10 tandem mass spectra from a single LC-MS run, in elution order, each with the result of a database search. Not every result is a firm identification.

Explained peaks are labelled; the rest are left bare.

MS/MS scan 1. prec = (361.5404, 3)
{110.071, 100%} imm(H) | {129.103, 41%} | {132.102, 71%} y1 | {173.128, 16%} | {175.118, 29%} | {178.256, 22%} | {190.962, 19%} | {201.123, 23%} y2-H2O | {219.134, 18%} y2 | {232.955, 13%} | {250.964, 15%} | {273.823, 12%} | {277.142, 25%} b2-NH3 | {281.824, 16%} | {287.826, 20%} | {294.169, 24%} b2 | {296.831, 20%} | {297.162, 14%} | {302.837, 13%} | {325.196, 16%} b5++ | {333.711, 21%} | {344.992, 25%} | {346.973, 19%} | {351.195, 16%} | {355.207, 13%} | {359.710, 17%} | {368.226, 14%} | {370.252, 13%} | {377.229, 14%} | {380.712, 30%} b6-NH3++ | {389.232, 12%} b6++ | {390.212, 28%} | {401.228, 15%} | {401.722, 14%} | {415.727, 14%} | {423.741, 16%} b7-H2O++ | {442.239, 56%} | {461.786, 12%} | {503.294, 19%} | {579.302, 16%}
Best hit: HRLKNQSSL
Confidence: highly likely, 90%
Theoretical neutral mass: 1081.5992 Da
Cleavages seen: 5 of 8
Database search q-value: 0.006

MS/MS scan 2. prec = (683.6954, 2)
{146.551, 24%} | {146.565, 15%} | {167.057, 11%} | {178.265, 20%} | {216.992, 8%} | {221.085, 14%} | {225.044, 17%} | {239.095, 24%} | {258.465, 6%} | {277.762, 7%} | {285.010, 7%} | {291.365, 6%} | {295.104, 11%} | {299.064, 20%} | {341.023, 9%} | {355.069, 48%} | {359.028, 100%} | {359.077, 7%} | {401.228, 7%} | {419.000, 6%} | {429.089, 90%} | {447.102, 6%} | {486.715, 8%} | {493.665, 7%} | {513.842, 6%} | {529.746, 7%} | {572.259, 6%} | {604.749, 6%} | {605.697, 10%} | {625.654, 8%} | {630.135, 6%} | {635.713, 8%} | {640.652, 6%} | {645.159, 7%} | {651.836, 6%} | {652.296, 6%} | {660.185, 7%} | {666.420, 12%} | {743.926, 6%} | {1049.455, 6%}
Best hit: not identified

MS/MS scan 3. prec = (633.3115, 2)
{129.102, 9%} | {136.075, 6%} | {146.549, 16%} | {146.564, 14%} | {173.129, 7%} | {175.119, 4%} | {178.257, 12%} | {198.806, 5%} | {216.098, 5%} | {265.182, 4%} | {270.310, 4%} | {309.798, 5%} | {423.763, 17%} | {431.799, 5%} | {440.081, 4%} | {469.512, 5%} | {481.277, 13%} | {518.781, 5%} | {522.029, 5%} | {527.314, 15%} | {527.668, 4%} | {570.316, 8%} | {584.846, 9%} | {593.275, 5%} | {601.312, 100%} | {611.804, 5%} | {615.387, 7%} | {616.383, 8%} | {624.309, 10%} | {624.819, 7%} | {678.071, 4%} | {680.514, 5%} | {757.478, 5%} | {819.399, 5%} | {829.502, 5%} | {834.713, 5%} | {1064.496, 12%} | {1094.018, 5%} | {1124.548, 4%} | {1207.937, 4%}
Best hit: unidentified

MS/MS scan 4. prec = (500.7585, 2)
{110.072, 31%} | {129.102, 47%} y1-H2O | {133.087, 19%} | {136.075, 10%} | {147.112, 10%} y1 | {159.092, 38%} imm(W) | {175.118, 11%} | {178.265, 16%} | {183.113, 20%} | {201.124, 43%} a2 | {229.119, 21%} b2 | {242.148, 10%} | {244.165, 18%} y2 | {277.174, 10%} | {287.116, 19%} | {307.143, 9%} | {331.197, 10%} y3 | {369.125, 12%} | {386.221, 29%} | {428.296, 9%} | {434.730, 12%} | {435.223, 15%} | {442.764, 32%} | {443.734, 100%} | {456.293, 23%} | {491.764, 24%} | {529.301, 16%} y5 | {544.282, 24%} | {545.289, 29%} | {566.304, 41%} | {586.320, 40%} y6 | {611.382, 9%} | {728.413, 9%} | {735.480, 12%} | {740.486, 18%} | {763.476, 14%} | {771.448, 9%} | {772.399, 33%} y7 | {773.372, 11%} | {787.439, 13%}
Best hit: EVWGPTSPK
Confidence: highly likely, 95%
Theoretical neutral mass: 999.5025 Da
Cleavages seen: 6 of 8
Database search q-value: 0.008

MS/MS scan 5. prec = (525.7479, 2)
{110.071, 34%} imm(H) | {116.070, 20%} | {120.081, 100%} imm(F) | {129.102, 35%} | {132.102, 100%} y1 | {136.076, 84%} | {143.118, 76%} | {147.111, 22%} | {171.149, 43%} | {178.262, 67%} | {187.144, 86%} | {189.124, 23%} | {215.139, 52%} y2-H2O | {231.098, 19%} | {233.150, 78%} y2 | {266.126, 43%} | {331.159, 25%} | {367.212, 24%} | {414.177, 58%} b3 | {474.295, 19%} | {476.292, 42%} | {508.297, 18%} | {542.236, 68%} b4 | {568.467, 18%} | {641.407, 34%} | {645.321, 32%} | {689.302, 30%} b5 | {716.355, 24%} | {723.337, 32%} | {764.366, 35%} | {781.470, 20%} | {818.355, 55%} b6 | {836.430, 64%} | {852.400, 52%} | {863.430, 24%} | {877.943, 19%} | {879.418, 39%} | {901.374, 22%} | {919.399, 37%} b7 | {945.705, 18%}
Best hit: FEHQFETL
Confidence: highly likely, 90%
Theoretical neutral mass: 1049.4818 Da
Cleavages seen: 5 of 7
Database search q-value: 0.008

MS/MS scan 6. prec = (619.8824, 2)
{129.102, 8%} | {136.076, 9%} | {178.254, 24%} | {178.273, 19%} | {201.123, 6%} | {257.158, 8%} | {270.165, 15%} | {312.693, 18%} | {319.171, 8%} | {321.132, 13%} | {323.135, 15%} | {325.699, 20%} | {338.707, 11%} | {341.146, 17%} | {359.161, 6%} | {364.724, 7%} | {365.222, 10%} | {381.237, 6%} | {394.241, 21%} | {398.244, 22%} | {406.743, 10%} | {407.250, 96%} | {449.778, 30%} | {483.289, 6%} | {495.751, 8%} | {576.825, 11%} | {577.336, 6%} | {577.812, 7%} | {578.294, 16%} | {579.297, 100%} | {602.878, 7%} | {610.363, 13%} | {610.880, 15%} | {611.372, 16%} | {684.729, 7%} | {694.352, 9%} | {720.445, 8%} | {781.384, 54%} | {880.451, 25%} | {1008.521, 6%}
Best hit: unidentified

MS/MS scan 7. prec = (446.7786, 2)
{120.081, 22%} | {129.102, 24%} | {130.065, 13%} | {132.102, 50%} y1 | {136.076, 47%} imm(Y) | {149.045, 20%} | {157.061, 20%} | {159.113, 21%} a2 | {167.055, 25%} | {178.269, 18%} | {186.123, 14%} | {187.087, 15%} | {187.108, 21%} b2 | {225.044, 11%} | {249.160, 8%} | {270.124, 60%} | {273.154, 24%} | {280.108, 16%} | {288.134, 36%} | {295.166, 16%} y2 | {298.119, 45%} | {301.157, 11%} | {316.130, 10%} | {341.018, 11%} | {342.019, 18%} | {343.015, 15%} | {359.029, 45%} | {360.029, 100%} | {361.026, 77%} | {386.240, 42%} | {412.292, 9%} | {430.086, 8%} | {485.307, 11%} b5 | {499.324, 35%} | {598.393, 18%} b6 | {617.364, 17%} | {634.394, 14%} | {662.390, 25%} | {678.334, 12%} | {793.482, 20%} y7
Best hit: VSGKILYI
Confidence: more likely than not, 75%
Runners-up: KLKDLYI (less likely, 10%)

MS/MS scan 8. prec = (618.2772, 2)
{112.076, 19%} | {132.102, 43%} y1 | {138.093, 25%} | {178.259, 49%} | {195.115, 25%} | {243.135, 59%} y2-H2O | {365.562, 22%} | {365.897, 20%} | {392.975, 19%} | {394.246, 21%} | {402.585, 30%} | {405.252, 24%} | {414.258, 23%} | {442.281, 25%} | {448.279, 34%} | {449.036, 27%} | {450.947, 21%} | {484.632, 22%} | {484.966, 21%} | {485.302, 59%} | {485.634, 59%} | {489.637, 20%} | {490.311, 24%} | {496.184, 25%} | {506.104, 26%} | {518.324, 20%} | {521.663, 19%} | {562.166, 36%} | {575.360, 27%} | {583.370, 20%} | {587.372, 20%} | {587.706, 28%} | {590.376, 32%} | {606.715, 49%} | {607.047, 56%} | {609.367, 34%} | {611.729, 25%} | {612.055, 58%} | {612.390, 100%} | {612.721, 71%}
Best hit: IGDELDSNMEL
Confidence: about even, 50%

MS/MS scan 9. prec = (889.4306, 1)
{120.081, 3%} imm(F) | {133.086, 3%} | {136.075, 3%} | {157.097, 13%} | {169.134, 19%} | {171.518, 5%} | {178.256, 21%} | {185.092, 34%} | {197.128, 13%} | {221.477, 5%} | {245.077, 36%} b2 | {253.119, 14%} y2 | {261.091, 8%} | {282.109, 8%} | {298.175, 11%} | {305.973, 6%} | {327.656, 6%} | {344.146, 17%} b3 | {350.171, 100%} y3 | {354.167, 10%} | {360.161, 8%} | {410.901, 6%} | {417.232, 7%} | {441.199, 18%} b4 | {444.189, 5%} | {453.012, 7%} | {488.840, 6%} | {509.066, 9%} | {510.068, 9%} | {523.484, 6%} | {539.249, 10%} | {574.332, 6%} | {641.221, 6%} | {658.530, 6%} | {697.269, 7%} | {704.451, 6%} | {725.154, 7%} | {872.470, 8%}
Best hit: DEVPVPSF
Confidence: highly likely, 90%
Theoretical neutral mass: 888.4229 Da
Cleavages seen: 5 of 7
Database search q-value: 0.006

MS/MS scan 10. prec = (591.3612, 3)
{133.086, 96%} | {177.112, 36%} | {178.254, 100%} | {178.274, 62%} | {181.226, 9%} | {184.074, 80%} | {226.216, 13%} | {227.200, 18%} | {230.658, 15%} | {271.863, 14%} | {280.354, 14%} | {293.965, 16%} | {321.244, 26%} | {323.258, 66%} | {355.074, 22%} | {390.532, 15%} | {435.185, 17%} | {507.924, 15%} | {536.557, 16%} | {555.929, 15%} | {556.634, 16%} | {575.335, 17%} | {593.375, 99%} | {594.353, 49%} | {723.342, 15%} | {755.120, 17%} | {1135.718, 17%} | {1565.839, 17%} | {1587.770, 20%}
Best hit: no confident match

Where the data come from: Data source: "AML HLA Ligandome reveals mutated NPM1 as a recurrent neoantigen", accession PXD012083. Species: Homo sapiens. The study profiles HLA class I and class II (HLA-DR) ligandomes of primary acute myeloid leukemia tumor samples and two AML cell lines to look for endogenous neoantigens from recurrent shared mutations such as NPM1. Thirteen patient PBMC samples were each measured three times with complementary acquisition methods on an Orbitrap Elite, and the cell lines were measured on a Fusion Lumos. Conditions of this sample: clinical group: acute myeloid leukemia; extract: HLA-bound peptides (immunoprecipitation). Take into account that no protease digestion was applied to these peptides. These are HCD spectra.